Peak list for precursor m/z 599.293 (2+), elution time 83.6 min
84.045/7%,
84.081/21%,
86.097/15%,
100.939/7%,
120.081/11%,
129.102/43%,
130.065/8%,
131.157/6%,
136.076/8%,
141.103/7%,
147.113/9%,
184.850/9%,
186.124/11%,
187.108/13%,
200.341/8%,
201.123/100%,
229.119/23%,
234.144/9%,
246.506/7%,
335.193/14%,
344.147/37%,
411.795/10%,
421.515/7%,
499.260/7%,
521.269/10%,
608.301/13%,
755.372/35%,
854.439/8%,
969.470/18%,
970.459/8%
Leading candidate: DLDVFSWTSK
How sure: very strong
Formula: C55H80N12O18
Share of listed intensity explained: 75%
Bonds covered: 8 of 9
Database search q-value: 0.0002
Protein: E3 ubiquitin-protein ligase MYCBP2 (Mycbp2, Q7TPH6)
Neutral mass: 1196.571 Da
Peak assignments:
- y1 +K, 147.113
- y2 +S, 234.144
- y3 +T, 335.193
- y4 +W, 521.269
- y5 +S, 608.301
- y6 +F, 755.372
- y7 +V, 854.439
- y8 +D, 969.470
- b2 +DL, 229.119
- b3 +D, 344.147
- y1-H2O, 129.102
- a2, 201.123
- Imm-K-NH3, 84.081
- Imm-L/I, 86.097
- Imm-F, 120.081

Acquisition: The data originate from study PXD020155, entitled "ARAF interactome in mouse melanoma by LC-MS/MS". Organism(s): Mus musculus. Conditions of this sample: strain: NRAS-mutated mouse melanoma cells; material: cultured melanoma cells; medium: HAM F-12 with 10% fetal bovine serum; extract: anti-ARAF immunoprecipitation, on-bead tryptic digest. Proteins were digested with trypsin. MS2 spectra: HCD, acquired on Q Exactive HF-X.